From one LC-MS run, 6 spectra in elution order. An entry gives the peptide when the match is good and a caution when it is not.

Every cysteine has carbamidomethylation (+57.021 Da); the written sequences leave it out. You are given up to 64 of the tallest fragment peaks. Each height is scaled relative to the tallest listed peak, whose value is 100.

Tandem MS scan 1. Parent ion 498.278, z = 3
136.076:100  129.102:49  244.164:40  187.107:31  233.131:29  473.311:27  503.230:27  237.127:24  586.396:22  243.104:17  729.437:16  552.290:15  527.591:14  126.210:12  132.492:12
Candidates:
* M[Oxidation]INQIYQLTKPK | 0.90
Modifications: oxidation on M1
Chemical formula: C67H113N17O19S
Cleavages seen: 4 of 11
Peak assignments: 136.08: Y immonium; 129.10: y1-H2O; 244.16: y2; 233.13: a2; 473.31: y4; 503.23: b4; 586.40: y5

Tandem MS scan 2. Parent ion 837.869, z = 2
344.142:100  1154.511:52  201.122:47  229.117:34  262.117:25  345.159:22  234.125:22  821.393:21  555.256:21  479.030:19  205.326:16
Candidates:
* IDDIGEFNSENFM[Oxidation]K | 0.60
* another sequence or form | 0.40
Peak assignments: 344.14: b3; 1154.51: y10-CH4SO; 201.12: a2; 229.12: b2; 262.12: int FN; 234.13: int FN-CO; 555.26: y4

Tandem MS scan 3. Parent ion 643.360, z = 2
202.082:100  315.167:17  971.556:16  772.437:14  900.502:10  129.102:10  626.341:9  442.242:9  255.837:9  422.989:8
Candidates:
* SNIAQIEAQALK | 0.90
Modifications: none
Chemical formula: C55H96N16O19
Cleavages seen: 3 of 11
Peak assignments: 202.08: b2; 315.17: b3; 971.56: y9; 900.50: y8; 129.10: y1-H2O; 442.24: y8-NH3²⁺

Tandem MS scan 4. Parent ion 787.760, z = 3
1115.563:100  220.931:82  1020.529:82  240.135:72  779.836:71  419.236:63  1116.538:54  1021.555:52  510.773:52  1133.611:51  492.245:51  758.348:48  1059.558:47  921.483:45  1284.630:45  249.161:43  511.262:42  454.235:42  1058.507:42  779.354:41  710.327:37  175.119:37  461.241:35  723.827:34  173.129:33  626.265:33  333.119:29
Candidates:
* TVKHPETGAVIIGPNELITEDK | 0.60
* another sequence or form | 0.40
Peak assignments: 1115.56: y10; 1020.53: b10; 510.77: b10²⁺; 1133.61: b11; 921.48: b9; 461.24: b9²⁺; 173.13: a2

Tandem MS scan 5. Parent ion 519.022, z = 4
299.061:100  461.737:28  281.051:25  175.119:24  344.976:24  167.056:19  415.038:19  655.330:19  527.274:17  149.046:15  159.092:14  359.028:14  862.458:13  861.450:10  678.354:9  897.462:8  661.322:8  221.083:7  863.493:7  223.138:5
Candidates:
* IALEHNIAWQEIQGTGHR | 0.90
Modifications: none
Chemical formula: C91H141N29O27
Cleavages seen: 5 of 17
Peak assignments: 175.12: y1; 655.33: y6; 527.27: y5; 159.09: W immonium; 678.35: b6; 897.46: y8; 661.32: b6-NH3

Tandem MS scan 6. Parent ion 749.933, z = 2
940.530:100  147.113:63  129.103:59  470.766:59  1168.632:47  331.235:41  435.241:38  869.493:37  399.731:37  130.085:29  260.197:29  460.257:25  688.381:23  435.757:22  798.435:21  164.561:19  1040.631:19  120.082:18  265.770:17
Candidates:
* RGIETAVAAAVEALK | 0.90
Modifications: none
Chemical formula: C65H115N19O21
Cleavages seen: 6 of 14
Peak assignments: 940.53: b10; 147.11: y1; 129.10: y1-H2O; 470.77: b10²⁺; 1168.63: b12; 331.24: y3; 435.24: b9²⁺; 869.49: b9; 399.73: b8²⁺; 130.09: y1-NH3; 260.20: y2; 798.44: b8

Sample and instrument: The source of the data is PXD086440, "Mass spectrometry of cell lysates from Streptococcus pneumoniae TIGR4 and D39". The study covers Streptococcus pneumoniae TIGR4 and Streptococcus pneumoniae D39. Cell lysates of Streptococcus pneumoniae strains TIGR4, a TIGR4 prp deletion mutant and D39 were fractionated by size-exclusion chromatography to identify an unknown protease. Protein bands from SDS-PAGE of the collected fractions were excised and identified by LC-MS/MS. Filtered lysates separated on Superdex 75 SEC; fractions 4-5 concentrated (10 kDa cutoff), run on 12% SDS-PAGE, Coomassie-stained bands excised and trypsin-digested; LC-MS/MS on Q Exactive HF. Sample details: strain: TIGR4; genotype: wild type; material: cell lysate; extract: size-exclusion fractions 4-5, >10 kDa, SDS-PAGE band. The digest was prepared with trypsin. Acquisition instrument: Q Exactive HF.